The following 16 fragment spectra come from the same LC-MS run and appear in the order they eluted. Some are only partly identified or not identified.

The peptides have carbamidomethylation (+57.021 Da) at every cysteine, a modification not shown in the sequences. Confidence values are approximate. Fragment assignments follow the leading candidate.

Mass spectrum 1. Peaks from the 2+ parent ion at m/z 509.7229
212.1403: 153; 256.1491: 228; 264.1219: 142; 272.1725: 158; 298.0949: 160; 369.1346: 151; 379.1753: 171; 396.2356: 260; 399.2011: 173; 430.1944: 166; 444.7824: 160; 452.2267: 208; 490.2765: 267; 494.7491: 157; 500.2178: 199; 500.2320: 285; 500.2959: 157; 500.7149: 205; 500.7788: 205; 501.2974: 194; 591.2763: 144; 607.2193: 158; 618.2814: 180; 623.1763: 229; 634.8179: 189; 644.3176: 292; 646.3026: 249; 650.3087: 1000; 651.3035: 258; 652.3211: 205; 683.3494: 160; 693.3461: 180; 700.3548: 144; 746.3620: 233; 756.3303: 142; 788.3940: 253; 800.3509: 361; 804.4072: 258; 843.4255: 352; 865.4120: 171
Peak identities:
- 272.1725: y2 +PR
- 490.2765: y4 +FA
- 650.3087: y5 +C
- 369.1346: b3 +CAH
- 500.7149: parent-H2O 2+
Call: CAHCFAPR (prob. 40%)

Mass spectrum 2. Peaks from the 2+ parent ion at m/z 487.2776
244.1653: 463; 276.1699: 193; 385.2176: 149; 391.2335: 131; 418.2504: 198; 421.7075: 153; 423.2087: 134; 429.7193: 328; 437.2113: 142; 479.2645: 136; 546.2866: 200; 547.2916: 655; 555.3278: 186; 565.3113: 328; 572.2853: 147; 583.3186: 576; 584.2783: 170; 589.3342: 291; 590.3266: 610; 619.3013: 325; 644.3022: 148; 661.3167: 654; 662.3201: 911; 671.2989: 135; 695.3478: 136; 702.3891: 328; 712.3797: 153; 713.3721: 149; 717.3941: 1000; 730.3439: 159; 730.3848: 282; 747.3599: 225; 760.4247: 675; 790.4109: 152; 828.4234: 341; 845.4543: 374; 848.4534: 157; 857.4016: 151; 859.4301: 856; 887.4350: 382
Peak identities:
- 244.1653: y2 +PK
- 391.2335: y3 +F
- 589.3342: y5 +PT
- 717.3941: y7 +GA
- 845.4543: y8 +Q
- 385.2176: b4
- 583.3186: b6 +PT
- 730.3848: b7 +F
- 828.4234: y8-NH3
- 565.3113: b6-H2O
- 712.3797: b7-H2O
- 555.3278: a6
- 702.3891: a7
Call: KQGAPTFPK (prob. 80%)

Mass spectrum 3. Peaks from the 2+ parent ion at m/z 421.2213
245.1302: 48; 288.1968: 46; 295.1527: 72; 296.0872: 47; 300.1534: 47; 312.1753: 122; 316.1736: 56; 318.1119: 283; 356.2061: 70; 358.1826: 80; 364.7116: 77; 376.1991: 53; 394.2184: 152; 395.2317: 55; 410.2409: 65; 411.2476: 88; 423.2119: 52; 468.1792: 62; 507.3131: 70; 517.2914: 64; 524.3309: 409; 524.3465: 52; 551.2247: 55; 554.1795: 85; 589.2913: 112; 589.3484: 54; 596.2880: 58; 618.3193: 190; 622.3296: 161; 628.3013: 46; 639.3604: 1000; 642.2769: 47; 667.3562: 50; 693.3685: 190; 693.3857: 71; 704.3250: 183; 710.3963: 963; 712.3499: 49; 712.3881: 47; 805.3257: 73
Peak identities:
- 312.1753: y2 +HR
- 411.2476: y3 +V
- 524.3309: y4 +L
- 639.3604: y5 +D
- 710.3963: y6 +A
- 318.1119: b3 +MAD
- 295.1527: y2-NH3
- 394.2184: y3-NH3
- 622.3296: y5-NH3
- 693.3685: y6-NH3
- 300.1534: int(ADL)
Call: MADLVHR (prob. 45%); alternatively MADIVHR (prob. 45%)
Mass alone cannot separate the I and L versions.

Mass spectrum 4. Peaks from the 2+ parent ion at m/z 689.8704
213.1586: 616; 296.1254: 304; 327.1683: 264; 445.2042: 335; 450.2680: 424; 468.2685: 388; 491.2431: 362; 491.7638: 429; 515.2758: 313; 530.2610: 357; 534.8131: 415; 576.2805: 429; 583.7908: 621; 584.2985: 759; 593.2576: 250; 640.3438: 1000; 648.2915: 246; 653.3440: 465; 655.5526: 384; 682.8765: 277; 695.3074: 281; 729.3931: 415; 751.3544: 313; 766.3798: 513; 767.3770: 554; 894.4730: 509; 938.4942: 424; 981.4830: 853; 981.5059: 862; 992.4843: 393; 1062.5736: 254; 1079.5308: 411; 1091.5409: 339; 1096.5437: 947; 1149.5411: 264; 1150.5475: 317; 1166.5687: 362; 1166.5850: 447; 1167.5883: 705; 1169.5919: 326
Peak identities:
- 766.3798: y6
- 894.4730: y7 +K
- 981.5059: y8 +S
- 1166.5850: y10 +AN
- 583.7908: y10 2+
- 640.3438: y11 2+ +I
- 213.1586: b2 +VI
- 1091.5409: b10
- 1149.5411: y10-NH3
- 445.2042: int(NSKD)
- 1150.5475: y10-NH3 isotope
Call: VIANSKDAYELR (prob. 95%)
Bonds covered: 6 of 11

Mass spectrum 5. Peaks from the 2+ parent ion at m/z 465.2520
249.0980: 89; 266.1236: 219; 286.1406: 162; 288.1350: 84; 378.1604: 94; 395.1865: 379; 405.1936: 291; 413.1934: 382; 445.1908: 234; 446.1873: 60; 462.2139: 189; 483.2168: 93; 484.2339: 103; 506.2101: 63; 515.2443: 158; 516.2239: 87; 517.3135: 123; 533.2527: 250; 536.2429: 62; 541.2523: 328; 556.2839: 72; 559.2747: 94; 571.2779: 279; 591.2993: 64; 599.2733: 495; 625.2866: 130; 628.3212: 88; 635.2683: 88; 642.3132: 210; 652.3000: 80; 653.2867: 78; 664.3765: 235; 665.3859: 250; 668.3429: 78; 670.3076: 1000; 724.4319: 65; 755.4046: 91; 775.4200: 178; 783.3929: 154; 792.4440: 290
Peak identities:
- 517.3135: y4
- 664.3765: y5 +F
- 792.4440: y6 +Q
- 266.1236: b2 +HQ
- 413.1934: b3 +F
- 599.2733: b4 +W
- 670.3076: b5 +A
- 783.3929: b6 +I
- 775.4200: y6-NH3
- 249.0980: b2-NH3
- 395.1865: b3-H2O
- 652.3000: b5-H2O
- 653.2867: b5-NH3
- 571.2779: a4
- 642.3132: a5
- 405.1936: int(FWA)
- 462.2139: int(QFW)
- 533.2527: int(QFWA)
Call: HQFWAIK (prob. 98%)
Bonds covered: 6 of 6

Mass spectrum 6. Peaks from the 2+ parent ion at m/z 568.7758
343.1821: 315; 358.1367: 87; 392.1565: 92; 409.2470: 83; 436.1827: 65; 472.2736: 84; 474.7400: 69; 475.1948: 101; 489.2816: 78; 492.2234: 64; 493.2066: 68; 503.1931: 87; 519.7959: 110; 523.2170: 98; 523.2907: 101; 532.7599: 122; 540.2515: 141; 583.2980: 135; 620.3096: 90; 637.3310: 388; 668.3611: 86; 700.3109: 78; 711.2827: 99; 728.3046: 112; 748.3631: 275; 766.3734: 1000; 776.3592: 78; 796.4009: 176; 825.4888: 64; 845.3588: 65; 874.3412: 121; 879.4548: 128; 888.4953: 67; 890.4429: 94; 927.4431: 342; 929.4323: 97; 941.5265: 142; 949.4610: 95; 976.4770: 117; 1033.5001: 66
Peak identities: no assignments
Call: none found

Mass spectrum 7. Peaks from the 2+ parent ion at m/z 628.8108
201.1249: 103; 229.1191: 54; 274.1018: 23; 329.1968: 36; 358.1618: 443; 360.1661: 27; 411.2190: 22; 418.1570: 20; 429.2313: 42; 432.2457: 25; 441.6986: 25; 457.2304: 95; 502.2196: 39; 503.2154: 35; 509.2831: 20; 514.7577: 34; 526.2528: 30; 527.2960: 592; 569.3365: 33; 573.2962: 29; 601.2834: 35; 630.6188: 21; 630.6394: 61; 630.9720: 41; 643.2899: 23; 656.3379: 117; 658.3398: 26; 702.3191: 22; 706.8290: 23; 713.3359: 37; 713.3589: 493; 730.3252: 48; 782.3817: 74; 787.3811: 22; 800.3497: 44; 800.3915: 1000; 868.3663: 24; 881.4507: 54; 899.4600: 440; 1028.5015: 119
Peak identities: no assignments
Call: no reliable match

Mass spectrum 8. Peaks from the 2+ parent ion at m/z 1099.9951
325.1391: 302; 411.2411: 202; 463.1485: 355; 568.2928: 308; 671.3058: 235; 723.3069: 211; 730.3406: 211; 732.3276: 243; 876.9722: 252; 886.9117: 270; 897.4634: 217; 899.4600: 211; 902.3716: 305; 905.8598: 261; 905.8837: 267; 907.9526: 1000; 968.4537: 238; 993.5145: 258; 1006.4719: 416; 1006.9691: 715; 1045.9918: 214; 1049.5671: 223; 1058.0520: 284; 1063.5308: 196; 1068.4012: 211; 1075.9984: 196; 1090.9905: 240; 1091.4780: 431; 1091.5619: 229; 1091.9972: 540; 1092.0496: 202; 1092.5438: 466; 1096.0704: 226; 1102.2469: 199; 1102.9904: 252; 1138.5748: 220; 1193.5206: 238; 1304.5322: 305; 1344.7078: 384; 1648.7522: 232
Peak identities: no assignments
Call: no confident match

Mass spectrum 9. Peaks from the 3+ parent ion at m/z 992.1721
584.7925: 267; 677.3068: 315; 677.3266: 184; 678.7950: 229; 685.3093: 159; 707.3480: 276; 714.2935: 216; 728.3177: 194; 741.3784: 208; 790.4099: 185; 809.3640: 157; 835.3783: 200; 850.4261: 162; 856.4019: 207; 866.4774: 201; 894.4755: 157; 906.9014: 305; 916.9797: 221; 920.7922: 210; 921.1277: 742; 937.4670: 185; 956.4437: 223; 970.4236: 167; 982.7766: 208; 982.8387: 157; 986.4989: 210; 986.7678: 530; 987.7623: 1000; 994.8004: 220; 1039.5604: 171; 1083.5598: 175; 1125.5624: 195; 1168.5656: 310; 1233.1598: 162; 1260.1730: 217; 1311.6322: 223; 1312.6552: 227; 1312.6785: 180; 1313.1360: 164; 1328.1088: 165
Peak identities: no assignments
Call: none found

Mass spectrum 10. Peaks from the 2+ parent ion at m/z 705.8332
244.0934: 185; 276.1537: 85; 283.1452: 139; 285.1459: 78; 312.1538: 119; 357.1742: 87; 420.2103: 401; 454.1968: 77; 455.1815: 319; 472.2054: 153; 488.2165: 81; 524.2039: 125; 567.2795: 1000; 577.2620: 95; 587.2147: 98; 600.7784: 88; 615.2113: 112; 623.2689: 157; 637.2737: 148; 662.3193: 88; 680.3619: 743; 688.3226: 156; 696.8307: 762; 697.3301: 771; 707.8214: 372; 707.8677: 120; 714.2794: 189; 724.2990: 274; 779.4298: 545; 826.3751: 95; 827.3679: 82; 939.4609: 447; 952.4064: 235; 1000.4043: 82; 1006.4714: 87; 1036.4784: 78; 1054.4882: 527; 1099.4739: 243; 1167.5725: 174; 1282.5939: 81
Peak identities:
- 276.1537: y2 +EK
- 420.2103: y4 +GS
- 567.2795: y5 +F
- 680.3619: y6 +I
- 1167.5725: y10
- 1282.5939: y11 +D
- 244.0934: b2 +QD
- 714.2794: b6-NH3
- 826.3751: b7-H2O
- 827.3679: b7-NH3
- 696.8307: parent-H2O 2+
- 697.3301: parent-NH3 2+
- 488.2165: int(VDCI)
Call: QDVDCIIFGSEK (prob. 95%)
Bonds covered: 6 of 11

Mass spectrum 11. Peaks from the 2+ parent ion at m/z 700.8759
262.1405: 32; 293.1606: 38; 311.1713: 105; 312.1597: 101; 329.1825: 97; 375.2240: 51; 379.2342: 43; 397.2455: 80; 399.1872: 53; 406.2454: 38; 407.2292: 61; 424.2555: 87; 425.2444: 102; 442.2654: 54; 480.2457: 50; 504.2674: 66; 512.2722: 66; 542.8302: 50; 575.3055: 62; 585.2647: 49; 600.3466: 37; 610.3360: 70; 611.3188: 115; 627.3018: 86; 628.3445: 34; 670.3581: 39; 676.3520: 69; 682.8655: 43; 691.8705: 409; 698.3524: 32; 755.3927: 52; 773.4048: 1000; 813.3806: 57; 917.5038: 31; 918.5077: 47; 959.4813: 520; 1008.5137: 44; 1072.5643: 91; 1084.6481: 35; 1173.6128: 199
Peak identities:
- 262.1405: y2 +DK
- 375.2240: y3 +L
- 504.2674: y4 +E
- 575.3055: y5 +A
- 676.3520: y6 +T
- 773.4048: y7 +P
- 959.4813: y8 +W
- 480.2457: y8 2+
- 1072.5643: y9 +I
- 1173.6128: y10 +T
- 329.1825: b3 +QVT
- 442.2654: b4 +I
- 628.3445: b5 +W
- 755.3927: y7-H2O
- 311.1713: b3-H2O
- 312.1597: b3-NH3
- 424.2555: b4-H2O
- 425.2444: b4-NH3
- 610.3360: b5-H2O
- 611.3188: b5-NH3
- 1008.5137: b9-H2O
- 600.3466: a5
- 691.8705: parent-H2O 2+
- 399.1872: int(PTAE)
- 512.2722: int(PTAEL)
- 627.3018: int(PTAELD)
Call: QVTIWPTAELDK (prob. 99%)
Bonds covered: 9 of 11

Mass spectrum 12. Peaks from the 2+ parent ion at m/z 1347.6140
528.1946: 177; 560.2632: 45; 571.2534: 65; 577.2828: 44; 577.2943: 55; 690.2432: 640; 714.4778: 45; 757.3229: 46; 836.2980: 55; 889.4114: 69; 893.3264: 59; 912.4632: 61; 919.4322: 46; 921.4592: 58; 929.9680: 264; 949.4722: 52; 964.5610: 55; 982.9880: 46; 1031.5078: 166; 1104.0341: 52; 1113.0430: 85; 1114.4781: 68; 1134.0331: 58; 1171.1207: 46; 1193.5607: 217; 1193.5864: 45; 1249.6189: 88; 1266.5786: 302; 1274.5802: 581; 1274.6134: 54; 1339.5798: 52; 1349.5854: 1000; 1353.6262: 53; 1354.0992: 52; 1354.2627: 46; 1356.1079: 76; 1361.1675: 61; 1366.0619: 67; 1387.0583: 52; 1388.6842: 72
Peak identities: no assignments
Call: no reliable match

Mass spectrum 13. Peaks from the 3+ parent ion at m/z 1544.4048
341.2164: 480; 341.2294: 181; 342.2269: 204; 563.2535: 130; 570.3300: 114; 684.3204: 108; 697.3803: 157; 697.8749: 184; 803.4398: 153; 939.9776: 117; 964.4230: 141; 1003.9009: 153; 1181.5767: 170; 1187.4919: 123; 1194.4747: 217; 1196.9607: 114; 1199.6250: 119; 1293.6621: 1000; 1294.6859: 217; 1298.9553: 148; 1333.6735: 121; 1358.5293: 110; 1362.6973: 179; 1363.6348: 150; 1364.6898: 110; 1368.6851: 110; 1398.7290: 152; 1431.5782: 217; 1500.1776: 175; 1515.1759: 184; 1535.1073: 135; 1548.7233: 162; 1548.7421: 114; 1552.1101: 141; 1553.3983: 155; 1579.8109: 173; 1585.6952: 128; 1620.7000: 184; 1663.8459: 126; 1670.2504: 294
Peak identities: no assignments
Call: no peptide assigned

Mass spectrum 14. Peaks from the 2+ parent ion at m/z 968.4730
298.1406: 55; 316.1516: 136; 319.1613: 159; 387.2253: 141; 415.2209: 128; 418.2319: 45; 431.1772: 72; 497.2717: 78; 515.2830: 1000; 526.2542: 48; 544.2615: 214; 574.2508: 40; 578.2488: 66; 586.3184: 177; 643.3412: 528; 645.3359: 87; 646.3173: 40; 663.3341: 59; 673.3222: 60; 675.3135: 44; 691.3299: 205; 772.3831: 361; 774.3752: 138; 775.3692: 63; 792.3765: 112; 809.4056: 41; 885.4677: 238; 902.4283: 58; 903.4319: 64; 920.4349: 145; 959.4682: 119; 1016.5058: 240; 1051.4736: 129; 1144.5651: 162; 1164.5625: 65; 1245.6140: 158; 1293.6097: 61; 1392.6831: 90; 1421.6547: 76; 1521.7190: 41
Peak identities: no assignments
Call: unassigned

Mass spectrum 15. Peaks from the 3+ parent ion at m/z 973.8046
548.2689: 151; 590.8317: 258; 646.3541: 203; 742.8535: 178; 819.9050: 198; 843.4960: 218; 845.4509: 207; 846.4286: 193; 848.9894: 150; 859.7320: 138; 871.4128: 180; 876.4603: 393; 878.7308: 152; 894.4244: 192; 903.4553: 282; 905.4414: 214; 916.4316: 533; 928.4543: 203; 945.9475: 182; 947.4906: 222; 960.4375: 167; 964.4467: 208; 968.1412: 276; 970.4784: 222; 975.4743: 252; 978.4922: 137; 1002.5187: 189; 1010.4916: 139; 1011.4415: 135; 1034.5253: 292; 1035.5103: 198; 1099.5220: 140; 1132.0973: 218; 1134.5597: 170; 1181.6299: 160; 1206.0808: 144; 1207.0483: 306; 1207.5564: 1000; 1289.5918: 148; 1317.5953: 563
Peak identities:
- 843.4960: y7
- 1206.0808: y20 2+
- 548.2689: b9 2+
- 742.8535: b12 2+ +LFE
- 1207.5564: b20-H2O 2+
- 968.1412: parent-NH3 3+
Call: YVVFDEADRLFEMGFQEQLNDIIK (prob. 60%)

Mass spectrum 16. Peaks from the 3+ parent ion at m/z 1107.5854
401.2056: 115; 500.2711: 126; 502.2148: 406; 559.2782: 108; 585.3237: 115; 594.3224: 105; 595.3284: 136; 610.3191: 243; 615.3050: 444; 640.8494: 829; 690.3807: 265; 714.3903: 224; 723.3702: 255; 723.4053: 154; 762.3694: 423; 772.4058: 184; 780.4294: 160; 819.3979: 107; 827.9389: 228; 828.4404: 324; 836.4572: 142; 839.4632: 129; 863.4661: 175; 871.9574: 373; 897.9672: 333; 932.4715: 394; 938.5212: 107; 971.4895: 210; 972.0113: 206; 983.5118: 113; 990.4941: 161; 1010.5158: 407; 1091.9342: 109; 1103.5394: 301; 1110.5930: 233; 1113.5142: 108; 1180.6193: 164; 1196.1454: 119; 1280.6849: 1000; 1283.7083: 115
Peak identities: no assignments
Call: no reliable match

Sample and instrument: The origin of the sample is Adineta vaga. Sample details: material: whole animal soluble protein extract. The digestion used trypsin. Measured on timsTOF Pro.